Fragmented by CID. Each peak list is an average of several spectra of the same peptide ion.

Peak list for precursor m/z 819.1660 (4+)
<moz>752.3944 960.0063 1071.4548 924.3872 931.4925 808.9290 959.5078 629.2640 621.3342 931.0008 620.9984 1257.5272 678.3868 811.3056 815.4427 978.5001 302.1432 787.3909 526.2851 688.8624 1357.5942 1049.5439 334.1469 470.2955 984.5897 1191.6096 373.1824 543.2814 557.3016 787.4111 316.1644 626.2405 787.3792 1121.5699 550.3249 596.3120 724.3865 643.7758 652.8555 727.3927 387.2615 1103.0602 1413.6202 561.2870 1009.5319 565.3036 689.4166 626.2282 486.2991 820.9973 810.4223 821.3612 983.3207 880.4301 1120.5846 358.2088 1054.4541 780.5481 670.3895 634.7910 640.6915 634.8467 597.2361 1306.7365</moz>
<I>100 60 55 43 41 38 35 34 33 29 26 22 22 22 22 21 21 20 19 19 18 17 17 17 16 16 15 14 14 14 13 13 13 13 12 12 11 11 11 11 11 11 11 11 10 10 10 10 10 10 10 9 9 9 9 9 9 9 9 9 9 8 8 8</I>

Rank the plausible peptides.
AWDDHWIFWVGPFIGAAIAAAYHQYVLR (prob. 0.99)

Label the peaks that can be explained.
302.14 → int(GPF)
334.15 → int(FW)
358.21 → int(PFI)
387.26 → y3
550.32 → y4
557.30 → int(PFIGAA)
596.31 → y10^2+
621.00 → y17^3+
621.33 → y17^3+ isotope
629.26 → b9^2+
652.86 → y11^2+
678.39 → y5
752.39 → y14^2+
808.93 → y15^2+
811.31 → b6
815.44 → y6
924.39 → b7
931.00 → y17^2+
931.49 → y17^2+ isotope
959.51 → y18^2+
960.01 → y18^2+ isotope
978.50 → y7
1049.54 → y8
1071.45 → b8
1120.58 → y9
1121.57 → y9 isotope
1191.61 → y10
1257.53 → b9
1413.62 → b11

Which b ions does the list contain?
b6, b7, b8, b9 and b11.

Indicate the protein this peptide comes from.
Aquaporin PIP2-5 (PIP2-5, Q9XF58), residues 244 to 271.

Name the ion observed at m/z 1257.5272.
What appears at m/z 1257.5272 is b9, namely the first 9 residues (AWDDHWIFW), charge 1+.